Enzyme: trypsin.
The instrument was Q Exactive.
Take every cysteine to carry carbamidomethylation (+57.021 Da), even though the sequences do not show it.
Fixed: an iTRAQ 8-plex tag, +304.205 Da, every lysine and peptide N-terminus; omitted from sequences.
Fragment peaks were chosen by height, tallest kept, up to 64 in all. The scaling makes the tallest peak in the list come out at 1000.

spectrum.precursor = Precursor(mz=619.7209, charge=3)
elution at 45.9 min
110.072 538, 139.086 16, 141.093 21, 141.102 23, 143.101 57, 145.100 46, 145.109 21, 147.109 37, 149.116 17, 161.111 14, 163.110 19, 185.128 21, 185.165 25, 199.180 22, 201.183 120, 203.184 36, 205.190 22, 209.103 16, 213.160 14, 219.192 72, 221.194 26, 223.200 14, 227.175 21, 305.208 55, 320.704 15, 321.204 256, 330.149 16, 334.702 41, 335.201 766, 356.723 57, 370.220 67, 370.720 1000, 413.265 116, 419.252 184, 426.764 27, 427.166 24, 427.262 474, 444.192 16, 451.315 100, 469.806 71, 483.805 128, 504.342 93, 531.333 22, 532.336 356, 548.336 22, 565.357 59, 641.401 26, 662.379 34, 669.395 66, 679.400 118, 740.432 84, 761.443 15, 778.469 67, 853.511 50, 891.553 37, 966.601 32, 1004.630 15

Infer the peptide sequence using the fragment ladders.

Precursor record: m/z 619.7209 | charge 3+ | neutral mass 1856.141 Da.

The y ladder begins at 19.018 (water plus a proton) and is read from the C-terminus:
y1 451.315: +432.297 = K(+304.21)
y2 565.357: +114.042 = N
y3 679.400: +114.043 = N
y4 778.469: +99.069 = V
y5 891.553: +113.084 = L/I
y6 1004.630: +113.077 = L/I
Between the last y ion and the whole peptide (MH+): 852.52 = a stretch of undetermined residues

The b ladder begins at 1.007 (a proton) and is read from the N-terminus:
b1 419.252: +418.245 = N with the terminal +304.21
b2 532.336: +113.084 = L/I
b3 669.395: +137.059 = H
b4 740.432: +71.037 = A
b5 853.511: +113.079 = L/I
b6 966.601: +113.090 = L/I

The matching peptide is NLHALILVNNK; 1856.146 Da is its calculated mass. Caveat: nothing in these steps tells L from I.

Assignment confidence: 0.99
Fragment ions: imm H (110.072), AL internal (185.128), LV-CO internal (185.165), LI-CO internal (199.180), HA internal (209.103), LV internal (213.160), LI internal (227.175), tag ion (305.208), b(3)++ (335.201), b(4)++ (370.720), b(1)+ (419.252), b(5)++ (427.262), y(1)+ (451.315), b(6)++ (483.805), a(2)+ (504.342), b(2)+ (532.336), y(2)-NH3+ (548.336), y(2)+ (565.357), a(3)+ (641.401), y(3)-NH3+ (662.379), b(3)+ (669.395), y(3)+ (679.400), b(4)+ (740.432), y(4)-NH3+ (761.443), y(4)+ (778.469), b(5)+ (853.511), y(5)+ (891.553), b(6)+ (966.601), y(6)+ (1004.630)